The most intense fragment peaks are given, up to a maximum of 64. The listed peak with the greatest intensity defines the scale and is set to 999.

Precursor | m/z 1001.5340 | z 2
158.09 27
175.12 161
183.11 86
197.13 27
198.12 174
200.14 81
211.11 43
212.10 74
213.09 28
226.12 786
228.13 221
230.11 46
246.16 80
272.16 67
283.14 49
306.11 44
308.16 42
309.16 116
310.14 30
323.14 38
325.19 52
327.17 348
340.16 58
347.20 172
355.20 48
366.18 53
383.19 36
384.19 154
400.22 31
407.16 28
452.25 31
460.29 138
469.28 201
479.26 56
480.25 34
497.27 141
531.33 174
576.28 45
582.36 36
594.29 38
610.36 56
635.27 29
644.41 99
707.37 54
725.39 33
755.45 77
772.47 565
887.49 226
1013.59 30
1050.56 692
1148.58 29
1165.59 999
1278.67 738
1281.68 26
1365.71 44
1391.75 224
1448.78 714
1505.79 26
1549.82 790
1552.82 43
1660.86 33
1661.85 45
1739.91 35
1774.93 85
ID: LNPQTGLIDYDQLALTAR
Reliability: 0.99
Modified residues: none; Chemical formula: C88H144N24O29; Calculated monoisotopic mass: 2001.0531 Da; Explained intensity: 88%; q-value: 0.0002; From protein: Serine hydroxymethyltransferase, mitochondrial (Shmt2, Q9CZN7); Protein's organism: Mus musculus; Order not fixed by the main ion series: L1-N2
Assigned peaks: 158.09 = y1-NH3, 175.12 = y1, 198.12 = int(PQ-CO), 200.14 = a2, 211.11 = b2-NH3, 212.10 = int(NP), 226.12 = int(PQ), 228.13 = b2, 230.11 = int(QT), 246.16 = y2, 272.16 = int(TGL), 308.16 = b3-NH3, 309.16 = int(PQT-H2O), 325.19 = b3, 327.17 = int(PQT), 340.16 = int(NPQ), 347.20 = y3, 384.19 = int(PQTG), 400.22 = int(QTGL), 407.16 = int(YDQ), 460.29 = y4, 497.27 = int(PQTGL), 531.33 = y5, 594.29 = b6-NH3, 610.36 = int(PQTGLI), 644.41 = y6, 707.37 = b7-NH3, 755.45 = y7-NH3, 772.47 = y7, 887.49 = y8, 1050.56 = y9, 1165.59 = y10, 1278.67 = y11, 1391.75 = y12, 1448.78 = y13, 1549.82 = y14, 1660.86 = y15-NH3, 1661.85 = y15-NH3 13C, 1774.93 = y16

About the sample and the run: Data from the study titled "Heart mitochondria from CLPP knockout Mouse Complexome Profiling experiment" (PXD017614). Source species: Mus musculus. The sample: material: heart mitochondria; extract: digitonin, BN-PAGE gel slices. The digestion used trypsin. Data acquired on Q Exactive. Charge deconvolution was applied to those fragments whose charge was readable.